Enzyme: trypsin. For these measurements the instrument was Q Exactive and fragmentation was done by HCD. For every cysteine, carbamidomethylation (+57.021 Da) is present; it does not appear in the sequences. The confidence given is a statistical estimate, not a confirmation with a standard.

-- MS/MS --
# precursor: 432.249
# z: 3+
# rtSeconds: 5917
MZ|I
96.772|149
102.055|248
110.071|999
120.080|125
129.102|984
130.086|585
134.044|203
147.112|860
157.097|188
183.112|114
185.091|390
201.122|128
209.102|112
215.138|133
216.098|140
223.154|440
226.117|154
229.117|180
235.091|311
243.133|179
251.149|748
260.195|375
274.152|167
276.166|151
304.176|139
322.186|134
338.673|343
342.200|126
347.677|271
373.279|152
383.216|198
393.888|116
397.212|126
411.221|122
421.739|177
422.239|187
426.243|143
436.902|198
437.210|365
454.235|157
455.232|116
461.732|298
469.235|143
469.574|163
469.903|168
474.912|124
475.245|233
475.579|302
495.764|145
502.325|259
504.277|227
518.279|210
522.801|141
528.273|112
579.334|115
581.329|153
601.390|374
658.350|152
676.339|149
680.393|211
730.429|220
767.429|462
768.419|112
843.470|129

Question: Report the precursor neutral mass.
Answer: Taking the proton mass 1.00728 off the m/z and then multiplying by 3 gives 1293.725 Da.

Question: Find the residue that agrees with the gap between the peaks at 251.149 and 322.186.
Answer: The step is 71.037; alanine (A) has residue mass 71.037 and matches it.

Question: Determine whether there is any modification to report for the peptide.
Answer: None to report.

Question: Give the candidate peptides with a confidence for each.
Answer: {"HLADKEVEILK": 0.99}

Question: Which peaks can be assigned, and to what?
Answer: 102.055 immonium E; 110.071 immonium H; 129.102 y1-H2O; 130.086 y1-NH3; 147.112 y1; 201.122 EV-CO internal; 215.138 EI-CO internal; 223.154 a2; 229.117 EV internal; 243.133 EI internal; 251.149 b2; 260.195 y2; 274.152 b5-H2O 2+; 304.176 b3-H2O; 322.186 b3; 338.673 b6-H2O 2+; 342.200 VEI internal; 347.677 b6 2+; 373.279 y3; 397.212 b7 2+; 426.243 precursor-H2O 3+; 437.210 b4; 461.732 b8 2+; 502.325 y4; 518.279 b9 2+; 522.801 y9 2+; 579.334 y10 2+; 601.390 y5; 676.339 b6-H2O; 730.429 y6

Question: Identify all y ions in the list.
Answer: y1, y2, y3, y4, y5, y6, y9 and y10.

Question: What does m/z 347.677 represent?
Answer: The peak at m/z 347.677 comes from b6 2+, that is, the first 6 residues (HLADKE), charge 2+.

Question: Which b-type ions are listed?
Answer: b2, b3, b4, b6, b7, b8 and b9.